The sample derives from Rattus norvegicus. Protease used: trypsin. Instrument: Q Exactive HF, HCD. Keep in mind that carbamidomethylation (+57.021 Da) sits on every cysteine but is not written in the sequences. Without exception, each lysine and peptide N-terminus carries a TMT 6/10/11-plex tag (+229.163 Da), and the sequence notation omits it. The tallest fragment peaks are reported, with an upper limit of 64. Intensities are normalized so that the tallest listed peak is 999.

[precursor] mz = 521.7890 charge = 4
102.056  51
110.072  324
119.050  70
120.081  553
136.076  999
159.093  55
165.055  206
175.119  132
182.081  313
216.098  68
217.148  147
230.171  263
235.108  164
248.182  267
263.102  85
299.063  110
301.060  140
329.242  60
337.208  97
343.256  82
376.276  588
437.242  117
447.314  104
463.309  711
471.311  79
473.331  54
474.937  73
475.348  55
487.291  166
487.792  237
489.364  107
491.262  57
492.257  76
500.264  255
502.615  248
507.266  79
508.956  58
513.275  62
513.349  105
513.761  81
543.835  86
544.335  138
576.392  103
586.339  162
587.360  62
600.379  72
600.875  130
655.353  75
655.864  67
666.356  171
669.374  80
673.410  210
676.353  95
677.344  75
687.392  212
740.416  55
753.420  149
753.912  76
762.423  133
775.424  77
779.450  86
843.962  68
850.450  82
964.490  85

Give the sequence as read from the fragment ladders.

A precursor at m/z 521.7890 with charge 4+ means a neutral mass of 2083.127 Da.

Beginning at water plus a proton (19.018), read the y ions from the C-terminus:
y1 376.276: +357.258 = K(+229.16)
y2 463.309: +87.033 = S
y3 576.392: +113.083 = L/I
Remaining mass between the last y ion and MH+: 1507.74 = a gap (residues unknown)

b series read N-terminus first; origin at a proton (1.007):
b1 343.256: +342.249 = L/I with the terminal +229.16
b2 471.311: +128.055 = Q
b3 586.339: +115.028 = D
b4 687.392: +101.053 = T
b5 850.450: +163.058 = Y
b6 964.490: +114.040 = N

b 964.490 plus y 576.392 differs from the neutral mass plus two protons by 544.26 = a gap (residues unknown)

Together the steps give LQDTYN<544.26>LSK, with each open stretch written as its mass. L stands for leucine or isoleucine, which have the same mass.

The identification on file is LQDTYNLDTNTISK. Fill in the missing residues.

LDTNT weighs 544.249, for the gap of 544.26.
Its calculated mass is 2083.120 Da, and the precursor gives 2083.127.

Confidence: 0.99
Fragment ions: {"Y immonium": 136.076, "intact tag": 230.171, "b1": 343.256, "y1": 376.276, "y2": 463.309, "b2": 471.311, "y3": 576.392, "b3": 586.339, "b4-H2O": 669.374, "b4": 687.392, "b5": 850.450, "b6": 964.490}